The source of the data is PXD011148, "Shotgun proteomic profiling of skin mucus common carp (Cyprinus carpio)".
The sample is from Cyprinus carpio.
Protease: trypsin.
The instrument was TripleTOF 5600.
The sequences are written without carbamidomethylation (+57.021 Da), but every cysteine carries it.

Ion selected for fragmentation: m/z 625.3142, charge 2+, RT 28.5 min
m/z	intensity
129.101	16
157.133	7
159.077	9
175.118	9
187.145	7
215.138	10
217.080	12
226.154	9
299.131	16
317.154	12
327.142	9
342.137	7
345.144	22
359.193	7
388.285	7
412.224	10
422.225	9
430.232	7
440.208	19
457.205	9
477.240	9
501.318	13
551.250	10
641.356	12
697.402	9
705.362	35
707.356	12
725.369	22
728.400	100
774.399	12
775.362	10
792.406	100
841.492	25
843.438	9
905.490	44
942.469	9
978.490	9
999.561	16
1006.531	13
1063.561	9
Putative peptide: DAGTISGM[Oxidation]NVLR
Confidence in the match: 99%
Lower-ranked matches: nothing close
Modifications: oxidation on M8
Elemental formula: C50H88N16O19S
Backbone bonds with an ion: 7 of 11
Observed mass: 1248.614 Da
Stretches of unproven order: D1-A2, G7-M8, N9-L11
Peak identities:
175.118 → y1+
501.318 → y4+
705.362 → y6+
792.406 → y7+
905.490 → y8+
1006.531 → y9+
1063.561 → y10+
345.144 → b4+
774.399 → y7-H2O+
775.362 → y7-NH3+
841.492 → y8-CH4SO+
999.561 → y10-CH4SO+
440.208 → b5-H2O+
159.077 → a2+
187.145 → internal TI-CO
215.138 → internal TI
359.193 → internal GTIS